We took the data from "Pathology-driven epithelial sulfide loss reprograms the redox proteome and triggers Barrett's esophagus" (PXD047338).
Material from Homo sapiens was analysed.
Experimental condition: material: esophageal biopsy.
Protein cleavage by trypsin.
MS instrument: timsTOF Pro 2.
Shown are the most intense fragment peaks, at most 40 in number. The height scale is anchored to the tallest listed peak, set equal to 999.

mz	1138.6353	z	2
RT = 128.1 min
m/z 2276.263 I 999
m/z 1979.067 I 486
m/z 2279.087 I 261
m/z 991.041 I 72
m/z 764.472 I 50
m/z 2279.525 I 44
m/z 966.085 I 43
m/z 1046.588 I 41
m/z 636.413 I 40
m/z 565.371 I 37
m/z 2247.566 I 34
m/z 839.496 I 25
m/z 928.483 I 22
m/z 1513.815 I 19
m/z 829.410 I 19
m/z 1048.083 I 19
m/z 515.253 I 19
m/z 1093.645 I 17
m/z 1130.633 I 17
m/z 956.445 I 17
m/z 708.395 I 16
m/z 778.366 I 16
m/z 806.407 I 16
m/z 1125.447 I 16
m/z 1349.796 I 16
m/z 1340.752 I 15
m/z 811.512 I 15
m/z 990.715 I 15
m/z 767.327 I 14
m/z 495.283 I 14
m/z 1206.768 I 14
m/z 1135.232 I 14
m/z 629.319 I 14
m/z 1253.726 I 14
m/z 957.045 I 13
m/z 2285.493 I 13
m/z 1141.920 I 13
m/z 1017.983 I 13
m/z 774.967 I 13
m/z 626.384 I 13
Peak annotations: {"y4+": 515.253, "y7+ +SNL": 829.410, "y8+ +V": 928.483, "y11+ +VLL": 1253.726, "y12+ +S": 1340.752, "y20+": 1979.067, "y21++ +I": 1046.588, "b6+": 565.371, "b7+ +A": 636.413, "b9+ +GA": 764.472, "precursor+": 2276.263}
Top hit: IAIPGLAGAGN[+0.9840]SVLLVSNLNPER (high)
Molecular formula: C100H170N28O32; Precursor error: +1.1 ppm; Intensity explained: 68%; Protein match: Polypyrimidine tract-binding protein 1 (PTBP1, P26599); Position in protein: 352-374; Observed mass: 2275.256 Da; Stretches of unproven order: I1-A2, P4-L6, G8-A9, G10-N11, V13-L15, S17-L19, N20-R23